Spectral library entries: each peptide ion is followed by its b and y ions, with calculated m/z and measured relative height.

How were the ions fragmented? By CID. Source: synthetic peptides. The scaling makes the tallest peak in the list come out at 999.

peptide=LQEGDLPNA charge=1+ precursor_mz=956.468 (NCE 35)
301.151 90 y3
371.193 40 b3
414.235 70 y4
529.262 10 y5
543.241 60 b5
586.283 10 y6
656.325 999 b6
715.326 150 y7
753.378 30 b7
843.384 20 y8
867.421 130 b8

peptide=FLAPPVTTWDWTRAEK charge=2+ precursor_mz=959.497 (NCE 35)
503.294 20 y4
604.341 20 y5
625.371 20 b6
696.849 20 y11(2+)
745.375 50 y12(2+)
786.404 10 b13(2+)
790.421 120 y6
793.902 999 y13(2+)
821.922 30 b14(2+)
827.466 30 b8
829.420 210 y14(2+)
885.962 40 y15(2+)
886.444 40 b15(2+)
905.448 150 y7
1013.545 10 b9
1091.527 30 y8
1128.572 40 b10
1192.575 30 y9
1293.622 70 y10
1489.743 70 y12
1586.796 60 y13
1642.838 10 b14

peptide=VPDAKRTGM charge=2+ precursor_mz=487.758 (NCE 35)
197.128 30 b2
312.155 30 b3
332.184 80 y6(2+)
383.193 20 b4
389.697 160 y7(2+)
413.233 20 b8(2+)
438.224 999 y8(2+)
464.229 40 y4
592.324 40 y5
663.361 90 y6
778.388 120 y7
875.440 20 y8

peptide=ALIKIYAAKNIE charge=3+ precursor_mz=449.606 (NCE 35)
148.060 40 y1
185.128 141 b2
261.145 10 y2
287.663 40 y5(2+)
298.213 20 b3
323.182 40 y6(2+)
351.731 40 b6(2+)
375.187 10 y3
387.250 91 b7(2+)
404.714 30 y7(2+)
422.768 61 b8(2+)
426.307 61 b4
486.816 10 b9(2+)
503.282 71 y4
525.303 81 y9(2+)
539.392 40 b5
543.837 20 b10(2+)
574.320 212 y5
581.845 999 y10(2+)
600.379 373 b11(2+)
638.387 71 y11(2+)
645.357 91 y6
702.455 50 b6
773.492 50 b7
844.529 30 b8

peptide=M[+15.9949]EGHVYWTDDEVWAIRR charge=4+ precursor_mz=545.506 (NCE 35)
367.152 79 b6(2+)
400.748 105 y6(2+)
420.883 105 y10(3+)
460.192 105 b7(2+)
465.269 131 y7(2+)
471.166 131 b4
482.909 105 y11(3+)
510.716 105 b8(2+)
515.341 53 y4
522.783 263 y8(2+)
537.263 263 y12(3+)
568.229 26 b9(2+)
570.234 131 b5
580.296 500 y9(2+)
630.820 946 y10(2+)
634.980 447 y15(3+)
668.969 26 b16(3+)
677.994 289 y16(3+)
690.264 53 b11(2+)
723.860 999 y11(2+)
733.297 105 b6
805.392 263 y12(2+)
854.926 79 y13(2+)
919.377 26 b7

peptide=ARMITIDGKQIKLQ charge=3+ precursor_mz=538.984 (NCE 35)
194.631 10 y3(2+)
260.160 80 y2
315.203 20 y5(2+)
359.186 10 b3
379.250 30 y6(2+)
388.255 90 y3
407.761 999 y7(2+)
465.274 80 y8(2+)
472.270 100 b4
493.776 10 b9(2+)
501.340 230 y4
521.816 40 y9(2+)
557.805 120 b10(2+)
572.340 10 y10(2+)
573.318 110 b5
614.348 150 b11(2+)
628.882 20 y11(2+)
629.398 350 y5
678.395 170 b12(2+)
686.402 160 b6
694.403 30 y12(2+)
734.937 609 b13(2+)
757.493 30 y6
801.429 819 b7
814.515 30 y7
858.450 120 b8
929.541 30 y8
986.545 80 b9

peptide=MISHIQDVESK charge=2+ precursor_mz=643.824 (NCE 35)
234.145 90 y2
245.132 30 b2
289.145 20 y5(2+)
291.657 10 b5(2+)
332.164 20 b3
353.174 80 y6(2+)
355.686 30 b6(2+)
363.187 60 y3
413.200 20 b7(2+)
462.256 190 y4
469.223 160 b4
478.246 140 y8(2+)
521.762 200 y9(2+)
527.255 20 b9(2+)
570.771 40 b10(2+)
577.283 999 y5
578.304 130 y10(2+)
582.307 430 b5
705.341 460 y6
710.365 50 b6
818.425 270 y7
825.392 270 b7
924.461 80 b8
955.484 90 y8
1042.516 210 y9
1053.503 180 b9
1140.535 60 b10
1155.600 10 y10

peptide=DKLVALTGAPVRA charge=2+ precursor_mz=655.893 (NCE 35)
244.129 81 b2
246.156 30 y2
285.672 10 y6(2+)
336.195 10 y7(2+)
345.224 20 y3
357.213 151 b3
371.229 20 b7(2+)
392.737 20 y8(2+)
399.740 20 b8(2+)
428.256 91 y9(2+)
442.277 464 y4
456.282 303 b4
477.790 20 y10(2+)
483.785 50 b10(2+)
513.314 232 y5
527.319 232 b5
533.319 101 b11(2+)
534.332 30 y11(2+)
570.336 757 y6
598.380 515 y12(2+)
611.369 373 b12(2+)
640.403 464 b6
671.383 737 y7
741.451 373 b7
784.468 464 y8
798.472 131 b8
855.505 999 y9
869.509 353 b9
954.573 565 y10
966.562 20 b10
1065.630 151 b11
1067.657 343 y11

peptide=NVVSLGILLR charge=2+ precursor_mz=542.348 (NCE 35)
175.119 40 y1
214.119 280 b2
286.200 30 y5(2+)
288.203 210 y2
313.187 280 b3
400.219 90 b4
401.287 160 y3
435.792 50 y8(2+)
485.326 30 y9(2+)
513.303 120 b5
514.371 140 y4
570.325 50 b6
571.393 529 y5
683.409 80 b7
684.477 130 y6
771.509 519 y7
796.493 140 b8
870.577 999 y8
909.577 60 b9